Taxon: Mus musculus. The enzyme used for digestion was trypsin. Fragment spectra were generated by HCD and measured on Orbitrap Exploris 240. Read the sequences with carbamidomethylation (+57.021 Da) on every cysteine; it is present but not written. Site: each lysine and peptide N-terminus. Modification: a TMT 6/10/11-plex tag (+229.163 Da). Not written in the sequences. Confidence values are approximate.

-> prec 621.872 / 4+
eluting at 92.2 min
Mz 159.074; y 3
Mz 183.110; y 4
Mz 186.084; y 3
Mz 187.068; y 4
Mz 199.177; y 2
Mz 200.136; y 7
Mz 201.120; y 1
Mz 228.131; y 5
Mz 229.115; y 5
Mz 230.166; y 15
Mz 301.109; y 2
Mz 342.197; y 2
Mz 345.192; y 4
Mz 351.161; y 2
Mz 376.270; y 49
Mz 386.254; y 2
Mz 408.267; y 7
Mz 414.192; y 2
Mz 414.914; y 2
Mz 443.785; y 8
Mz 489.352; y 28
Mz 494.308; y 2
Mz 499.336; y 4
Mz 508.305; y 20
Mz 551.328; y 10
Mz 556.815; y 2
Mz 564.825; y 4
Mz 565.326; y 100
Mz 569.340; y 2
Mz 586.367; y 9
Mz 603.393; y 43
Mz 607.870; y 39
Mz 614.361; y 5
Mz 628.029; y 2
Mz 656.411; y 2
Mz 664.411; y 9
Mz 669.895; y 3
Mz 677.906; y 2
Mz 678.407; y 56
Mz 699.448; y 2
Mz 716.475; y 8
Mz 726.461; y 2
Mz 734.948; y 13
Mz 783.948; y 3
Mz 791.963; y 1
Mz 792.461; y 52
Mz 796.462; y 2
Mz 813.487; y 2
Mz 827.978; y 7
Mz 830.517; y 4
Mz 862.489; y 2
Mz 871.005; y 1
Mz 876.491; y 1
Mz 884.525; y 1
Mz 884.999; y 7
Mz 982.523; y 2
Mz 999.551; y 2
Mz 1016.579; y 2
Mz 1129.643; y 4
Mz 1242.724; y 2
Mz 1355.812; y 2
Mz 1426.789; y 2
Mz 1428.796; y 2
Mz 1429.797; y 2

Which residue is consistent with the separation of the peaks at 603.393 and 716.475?
Observed difference: 113.082. Matching residue: leucine or isoleucine (L/I). Residue mass: 113.084.

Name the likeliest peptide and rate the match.
DLKAENLLLDANLNIK
Reliability: 0.99
Alternatives: none

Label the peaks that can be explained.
[(159.074, "internal-DA-CO"), (186.084, "internal-AN"), (187.068, "internal-DA"), (200.136, "internal-NL-CO"), (201.120, "internal-LD-CO"), (228.131, "internal-NL"), (229.115, "internal-LD"), (230.166, "tag ion"), (301.109, "internal-DAN"), (342.197, "internal-LLD"), (345.192, "b1"), (376.270, "y1"), (408.267, "b3²⁺"), (414.192, "internal-LDAN"), (443.785, "b4²⁺"), (489.352, "y2"), (508.305, "b5²⁺"), (556.815, "b6-NH3²⁺"), (565.326, "b6²⁺"), (586.367, "y3-NH3"), (603.393, "y3"), (669.895, "b8-NH3²⁺"), (678.407, "b8²⁺"), (699.448, "y4-NH3"), (716.475, "y4"), (734.948, "b9²⁺"), (783.948, "b10-NH3²⁺"), (792.461, "b10²⁺"), (813.487, "y5-NH3"), (827.978, "b11²⁺"), (830.517, "y5"), (876.491, "b12-NH3²⁺"), (884.525, "y6-NH3"), (884.999, "b12²⁺"), (999.551, "y7-NH3"), (1016.579, "y7"), (1129.643, "b6"), (1242.724, "b7"), (1355.812, "b8")]